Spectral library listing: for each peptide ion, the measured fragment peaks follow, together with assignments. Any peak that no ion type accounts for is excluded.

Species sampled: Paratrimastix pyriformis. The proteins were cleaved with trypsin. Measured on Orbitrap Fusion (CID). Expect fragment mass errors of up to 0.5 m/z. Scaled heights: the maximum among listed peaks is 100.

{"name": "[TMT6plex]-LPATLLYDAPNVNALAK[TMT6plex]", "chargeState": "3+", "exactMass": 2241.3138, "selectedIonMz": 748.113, "mzs": [343.34,376.34,419.86,447.35,448.35,501.33,511.32,528.44,542.40,550.02,558.90,560.38,561.37,563.95,594.41,612.41,621.31,631.42,702.89,725.51,726.41,728.45,833.16,838.79,842.13,844.60,898.62,934.14,958.62,1001.69,1038.77,1055.71,1056.65,1116.79,1126.77,1188.02,1241.87,1498.09], "intensities": [4,27,18,38,3,12,4,50,2,2,8,33,2,12,21,4,2,11,4,17,2,7,7,21,100,5,28,26,3,9,5,29,7,10,3,50,4,2], "assignment": ["b1","y1","b6^2+","y2","y2 isotope","b7^2+","b3","y8^2+","y3-18","b8-18^2+","b8^2+","y3","y3 isotope","y9^2+","b9^2+ or b4-18","b4","y10^2+","y4","y11^2+","b5","b5 isotope","y5-17","b14-18^2+","b6","b14^2+","y6","b15^2+","b16^2+","y7","b7","y8-17","y8","y8 isotope","b8","y9","b9","y10","b12"]}
Certainty: confident, 99%

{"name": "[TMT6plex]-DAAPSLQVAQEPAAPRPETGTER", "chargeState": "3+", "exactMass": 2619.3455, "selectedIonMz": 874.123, "mzs": [345.29,388.29,416.27,459.29,487.29,488.47,521.86,563.25,641.56,653.35,705.87,784.34,789.39,790.47,855.13,912.51,913.59,916.65,919.25,1011.60,1012.64,1025.60,1030.02,1058.55,1082.67,1083.58,1103.49,1138.60,1224.12,1339.83,1340.78], "intensities": [15,9,16,4,34,7,5,18,100,6,4,6,14,4,10,13,7,9,5,11,6,8,25,4,6,4,23,11,38,22,17], "assignment": ["b1","a2","b2","a3","b3","b3 isotope","y9^2+","y5","y12^2+","b5-18","y13^2+","b6","y7","y7 isotope","y16^2+","b7","b7 isotope","b16^2+","y17^2+","b8","b8 isotope","y9-17","b18^2+","y20-18^2+","b9","b9 isotope","y21^2+","y22^2+","b22^2+","b11","b11 isotope"]}
Certainty: confident, 99%

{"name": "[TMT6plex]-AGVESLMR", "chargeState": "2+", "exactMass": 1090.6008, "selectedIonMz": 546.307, "mzs": [175.16,289.25,301.32,358.30,419.29,457.29,506.32,507.14,537.27,586.25,587.23,635.24,655.31,673.38,758.52,768.38,786.49,791.43,917.63], "intensities": [33,18,17,9,7,17,99,13,100,90,8,10,16,49,18,14,88,38,77], "assignment": ["y1","y2-17","b1","b2","y3","b3","y4","y4 isotope","prec-18^2+","b4","b4 isotope","y5","b5-18","b5","a6","b6-18","b6","y7","b7"]}
Certainty: confident, 99%

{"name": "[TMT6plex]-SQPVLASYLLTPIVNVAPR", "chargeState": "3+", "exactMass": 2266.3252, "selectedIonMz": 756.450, "mzs": [272.27,343.26,413.45,433.48,484.04,556.33,594.79,641.26,651.79,655.31,693.11,702.11,825.72,865.50,866.57,894.58,966.67,967.65,989.69,1075.63,1079.69,1402.95,1403.94], "intensities": [9,10,13,10,5,5,40,4,61,7,5,100,4,72,30,5,22,15,4,9,6,4,4], "assignment": ["y2","y3","b6^2+","y8^2+","y9^2+","y5","b9^2+","b4","b10^2+","y6","b11-18^2+","b11^2+","b6","y8","y8 isotope","b7-18","y9","y9 isotope","b17-18^2+","b8","y10","b11","b11 isotope"]}
Certainty: confident, 99%